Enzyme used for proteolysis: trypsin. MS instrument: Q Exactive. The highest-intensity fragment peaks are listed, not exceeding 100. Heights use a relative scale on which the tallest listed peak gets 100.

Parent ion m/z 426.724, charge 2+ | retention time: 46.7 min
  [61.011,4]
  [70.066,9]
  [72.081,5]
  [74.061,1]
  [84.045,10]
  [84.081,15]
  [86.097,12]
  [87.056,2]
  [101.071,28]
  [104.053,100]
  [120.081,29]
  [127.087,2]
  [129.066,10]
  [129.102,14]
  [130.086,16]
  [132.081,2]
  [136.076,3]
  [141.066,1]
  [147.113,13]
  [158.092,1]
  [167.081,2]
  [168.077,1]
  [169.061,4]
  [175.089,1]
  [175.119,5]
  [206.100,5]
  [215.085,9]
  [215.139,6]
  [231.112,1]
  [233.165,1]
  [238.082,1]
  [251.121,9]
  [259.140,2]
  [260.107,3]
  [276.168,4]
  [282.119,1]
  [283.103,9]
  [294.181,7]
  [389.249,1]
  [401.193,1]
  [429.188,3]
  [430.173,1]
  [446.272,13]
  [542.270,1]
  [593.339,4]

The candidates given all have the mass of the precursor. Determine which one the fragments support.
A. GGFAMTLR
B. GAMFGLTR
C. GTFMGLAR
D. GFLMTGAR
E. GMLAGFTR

B, i.e. GAMFGLTR.

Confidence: 99%
Ion assignments:
- y(1), 175.119
- y(2), 276.168
- y(3), 389.249
- y(4), 446.272
- y(5), 593.339
- b(2), 129.066
- b(3), 260.107
- y(1)-NH3, 158.092
- y(2)-NH3, 259.140
- a(2), 101.071
- internal LT, 215.139
- immonium T, 74.061
- immonium L/I, 86.097
- immonium M, 104.053
- immonium F, 120.081